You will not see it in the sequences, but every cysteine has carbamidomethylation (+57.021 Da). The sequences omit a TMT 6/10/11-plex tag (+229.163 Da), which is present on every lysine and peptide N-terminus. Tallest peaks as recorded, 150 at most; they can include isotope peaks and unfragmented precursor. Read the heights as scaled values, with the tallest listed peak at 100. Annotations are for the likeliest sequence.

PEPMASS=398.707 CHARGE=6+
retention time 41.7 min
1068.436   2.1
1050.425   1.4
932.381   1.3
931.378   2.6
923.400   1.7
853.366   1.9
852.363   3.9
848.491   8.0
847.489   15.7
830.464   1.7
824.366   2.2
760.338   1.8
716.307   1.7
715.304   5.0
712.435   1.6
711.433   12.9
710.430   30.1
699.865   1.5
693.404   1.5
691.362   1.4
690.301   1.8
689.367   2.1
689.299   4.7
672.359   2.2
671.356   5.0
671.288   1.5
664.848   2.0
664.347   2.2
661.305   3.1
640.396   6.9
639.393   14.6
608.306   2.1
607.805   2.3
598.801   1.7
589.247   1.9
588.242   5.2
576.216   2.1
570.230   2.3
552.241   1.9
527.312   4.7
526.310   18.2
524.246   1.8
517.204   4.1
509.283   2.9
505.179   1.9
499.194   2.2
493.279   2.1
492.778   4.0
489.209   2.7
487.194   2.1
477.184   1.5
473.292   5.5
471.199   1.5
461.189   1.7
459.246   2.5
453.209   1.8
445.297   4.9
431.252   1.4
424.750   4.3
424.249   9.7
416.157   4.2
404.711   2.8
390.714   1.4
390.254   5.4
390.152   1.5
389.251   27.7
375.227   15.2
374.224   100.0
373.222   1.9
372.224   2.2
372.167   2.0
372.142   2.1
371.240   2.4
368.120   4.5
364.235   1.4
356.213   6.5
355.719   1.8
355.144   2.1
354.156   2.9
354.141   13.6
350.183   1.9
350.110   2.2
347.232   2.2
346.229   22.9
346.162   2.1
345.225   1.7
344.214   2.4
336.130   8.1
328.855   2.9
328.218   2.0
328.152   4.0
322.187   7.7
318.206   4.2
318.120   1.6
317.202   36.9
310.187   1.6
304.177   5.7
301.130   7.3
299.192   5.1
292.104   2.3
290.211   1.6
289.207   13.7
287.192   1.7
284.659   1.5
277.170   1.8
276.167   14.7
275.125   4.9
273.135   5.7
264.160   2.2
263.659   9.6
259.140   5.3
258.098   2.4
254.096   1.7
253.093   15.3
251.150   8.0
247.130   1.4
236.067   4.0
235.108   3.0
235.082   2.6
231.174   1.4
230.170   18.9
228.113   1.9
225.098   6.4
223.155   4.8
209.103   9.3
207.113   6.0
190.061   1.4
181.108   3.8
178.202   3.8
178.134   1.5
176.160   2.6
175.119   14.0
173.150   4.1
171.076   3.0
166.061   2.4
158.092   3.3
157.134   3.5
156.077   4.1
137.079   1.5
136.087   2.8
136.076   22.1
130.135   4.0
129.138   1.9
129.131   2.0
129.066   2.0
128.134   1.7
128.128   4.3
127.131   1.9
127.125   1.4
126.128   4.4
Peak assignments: y1 +R at 175.12, y2 +T at 276.17, y3 +L at 389.25, y4 +H at 526.31, y4++ at 263.66, y5 +L at 639.39, y6 +A at 710.43, y6++ at 355.72, y7 +H at 847.49, y7++ at 424.25, y8++ +H at 492.78, y8+++ at 328.86, y10++ +DD at 607.81, y11++ +L at 664.35, y12++ +A at 699.87, b1 +S at 317.20, b2 +G at 374.22, b3 +V at 473.29, b5 +TD at 689.37, y1-NH3 at 158.09, y2-NH3 at 259.14, y3-H2O at 371.24, y3-NH3 at 372.22, y4-NH3 at 509.28, y6-NH3 at 693.40, y7-NH3 at 830.46, y10-H2O++ at 598.80, b2-H2O at 356.21, b5-H2O at 671.36, b6-H2O++ at 404.71, a1 at 289.21, a2 at 346.23, a3 at 445.30, internal HA-CO at 181.11, internal YA-CO at 207.11, internal HA at 209.10, internal LH-CO at 223.16, internal DH-CO at 225.10, internal YA at 235.11, internal HH-CO at 247.13, internal LH at 251.15, internal DH at 253.09, internal HY-CO at 273.14, internal HH at 275.13, internal HY at 301.13, internal HAL at 322.19, internal TDH-H2O at 336.13, internal HHA at 346.16, internal TDH at 354.14, internal LHL at 364.24, internal DDH at 368.12, internal HYA at 372.17, internal DHH at 390.15, internal DHY at 416.16, internal VTDH at 453.21, internal HHAL at 459.25, internal DHHA at 461.19, internal DHYA at 487.19, internal DDHH at 505.18, internal TDHY at 517.20, Y immonium at 136.08, tag ion at 230.17, tag reporter at 126.13, tag reporter at 127.13, tag reporter at 127.13, tag reporter at 128.13, tag reporter at 128.13, tag reporter at 129.13, tag reporter at 129.14, tag reporter at 130.14, Y immonium isotope at 137.08, tag ion isotope at 231.17, internal DH isotope at 254.10, y4++ isotope at 264.16, y2 isotope at 277.17, a1 isotope at 290.21, b1 isotope at 318.21, a2 isotope at 347.23, internal TDH isotope at 355.14, b2 isotope at 375.23, y3 isotope at 390.25, y7++ isotope at 424.75, y8++ isotope at 493.28, y4 isotope at 527.31, y10++ isotope at 608.31, y5 isotope at 640.40, y11++ isotope at 664.85, b5-H2O isotope at 672.36, y6 isotope at 711.43, y6 2nd isotope at 712.44, y7 isotope at 848.49
Proposed peptide: SGVTDHYALDDHHALHLTR
Certainty: 99%
Elemental formula: C101[13C]4H160N31[15N]O32; Calculated mass: 2386.1981 Da; Bonds covered: 15 of 18; Organism: Mus musculus

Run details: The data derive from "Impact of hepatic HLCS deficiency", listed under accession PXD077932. The sample analysed here came from Mus musculus. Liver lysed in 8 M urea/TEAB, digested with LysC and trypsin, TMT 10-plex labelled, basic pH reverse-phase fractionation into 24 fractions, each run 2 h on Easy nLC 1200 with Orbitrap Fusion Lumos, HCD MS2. Recorded for this sample: run type: fraction series; material: liver; genotype: Hlcs floxed; time: 24 h fasted; tmt mix: eGFP-injected control and iCre-injected Hlcs liver knockout; fraction: 17. The digest was prepared with trypsin. Instrument = Orbitrap Fusion Lumos; fragmentation = HCD.